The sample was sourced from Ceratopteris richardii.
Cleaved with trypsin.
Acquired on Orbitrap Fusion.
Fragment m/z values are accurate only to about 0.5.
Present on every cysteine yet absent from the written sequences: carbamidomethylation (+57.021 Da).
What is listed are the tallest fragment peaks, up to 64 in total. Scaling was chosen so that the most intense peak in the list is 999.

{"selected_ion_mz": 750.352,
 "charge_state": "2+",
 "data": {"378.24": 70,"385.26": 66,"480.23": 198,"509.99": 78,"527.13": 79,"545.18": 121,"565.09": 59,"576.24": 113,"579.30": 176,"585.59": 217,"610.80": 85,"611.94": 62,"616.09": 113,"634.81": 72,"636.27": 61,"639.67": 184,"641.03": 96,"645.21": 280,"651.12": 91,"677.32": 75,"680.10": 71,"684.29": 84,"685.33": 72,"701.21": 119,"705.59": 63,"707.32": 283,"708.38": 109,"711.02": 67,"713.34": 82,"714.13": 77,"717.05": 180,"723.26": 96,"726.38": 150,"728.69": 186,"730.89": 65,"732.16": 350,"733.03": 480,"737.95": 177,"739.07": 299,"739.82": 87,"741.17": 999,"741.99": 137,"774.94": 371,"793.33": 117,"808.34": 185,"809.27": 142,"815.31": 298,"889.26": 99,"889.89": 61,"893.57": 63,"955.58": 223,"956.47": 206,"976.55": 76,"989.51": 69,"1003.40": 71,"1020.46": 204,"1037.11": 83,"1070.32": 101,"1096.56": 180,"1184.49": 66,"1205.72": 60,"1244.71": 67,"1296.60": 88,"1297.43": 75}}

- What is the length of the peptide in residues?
  Number of residues: 14.

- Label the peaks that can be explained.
  y4 480.23, y5 +V 579.30, y7 +GA 707.32, y8 +T 808.34, y9 +F 955.58, y11 +ND 1184.49, y12 2+ +S 636.27, b5 545.18, b7 +FT 793.33, b10 +GAV 1020.46, b12 +FE 1296.60, b5-H2O 527.13, b10-NH3 1003.40, prec-H2O 2+ 741.17, y7 M+1 708.38, b12 M+1 1297.43

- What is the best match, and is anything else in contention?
  LDSNDFTGAVFEGK
Reliability: 99%

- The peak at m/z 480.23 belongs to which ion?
  The peak at m/z 480.23 belongs to y4, i.e. the last 4 residues (FEGK), charge 1+.

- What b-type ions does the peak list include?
  b5, b7, b10 and b12.